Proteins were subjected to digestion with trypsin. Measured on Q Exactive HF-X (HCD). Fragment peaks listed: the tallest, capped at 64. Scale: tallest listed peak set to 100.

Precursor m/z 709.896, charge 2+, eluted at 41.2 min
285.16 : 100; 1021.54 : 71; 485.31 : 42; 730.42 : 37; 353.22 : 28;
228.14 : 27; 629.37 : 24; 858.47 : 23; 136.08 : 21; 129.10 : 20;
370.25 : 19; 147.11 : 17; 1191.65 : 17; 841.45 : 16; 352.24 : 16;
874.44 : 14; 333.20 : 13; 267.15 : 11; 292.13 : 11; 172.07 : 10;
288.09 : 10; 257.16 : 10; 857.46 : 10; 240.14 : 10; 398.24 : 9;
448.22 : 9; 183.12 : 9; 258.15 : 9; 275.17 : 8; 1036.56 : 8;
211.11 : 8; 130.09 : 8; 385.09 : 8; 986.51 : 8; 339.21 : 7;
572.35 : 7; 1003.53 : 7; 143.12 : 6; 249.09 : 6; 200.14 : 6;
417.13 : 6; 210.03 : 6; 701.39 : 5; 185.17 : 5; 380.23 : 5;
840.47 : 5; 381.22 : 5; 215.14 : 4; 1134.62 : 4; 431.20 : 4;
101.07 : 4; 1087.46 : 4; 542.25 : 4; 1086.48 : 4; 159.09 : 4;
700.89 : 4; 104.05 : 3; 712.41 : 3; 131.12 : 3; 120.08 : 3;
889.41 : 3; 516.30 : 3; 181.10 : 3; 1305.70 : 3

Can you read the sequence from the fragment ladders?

The uncharged mass of the precursor at m/z 709.896 (2+) is 1417.777 Da.

The y ladder begins at 19.018 (water plus a proton) and is read from the C-terminus:
y1 147.11: +128.09 = K
y2 275.17: +128.06 = Q
y4 485.31: +210.14 = maybe L/I + P; order not shown
y5 572.35: +87.04 = S
y6 629.37: +57.02 = G
y7 730.42: +101.05 = T
y8 858.47: +128.05 = Q
y9 1021.54: +163.07 = Y
y10 1134.62: +113.08 = L/I
y11 1191.65: +57.03 = G
y12 1305.70: +114.05 = N
MH+ minus the last y ion: 113.08 = L/I

b ladder from the N-terminus, baseline proton = 1.007:
b2 228.14: +227.13 = maybe A + R, or L/I + N, or Q + V; order not shown
b3 285.16: +57.02 = G
b4 398.24: +113.08 = L/I

So far the sequence reads LNGLYQTGS(210.14 Da)QK, with masses in place of the unread parts. L stands for leucine or isoleucine, which have the same mass.

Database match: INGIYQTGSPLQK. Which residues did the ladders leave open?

210.14 Da is PL, whose residues add up to 210.137.
The peptide's calculated mass is 1417.757 Da.

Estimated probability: 99%
Identified fragments:
m/z 147.11: y1
m/z 275.17: y2
m/z 485.31: y4
m/z 572.35: y5
m/z 629.37: y6
m/z 730.42: y7
m/z 858.47: y8
m/z 1021.54: y9
m/z 1134.62: y10
m/z 1191.65: y11
m/z 1305.70: y12
m/z 228.14: b2
m/z 285.16: b3
m/z 398.24: b4
m/z 129.10: y1-H2O
m/z 130.09: y1-NH3
m/z 258.15: y2-NH3
m/z 370.25: y3-H2O
m/z 712.41: y7-H2O
m/z 840.47: y8-H2O
m/z 841.45: y8-NH3
m/z 1003.53: y9-H2O
m/z 211.11: b2-NH3
m/z 267.15: b3-H2O
m/z 380.23: b4-H2O
m/z 381.22: b4-NH3
m/z 200.14: a2
m/z 257.16: a3
m/z 700.89: precursor-H2O^2+
m/z 172.07: int NG
m/z 292.13: int YQ
m/z 339.21: int PLQ
m/z 448.22: int NGIY
m/z 101.07: Q immonium
m/z 136.08: Y immonium
m/z 701.39: precursor-H2O^2+ iso1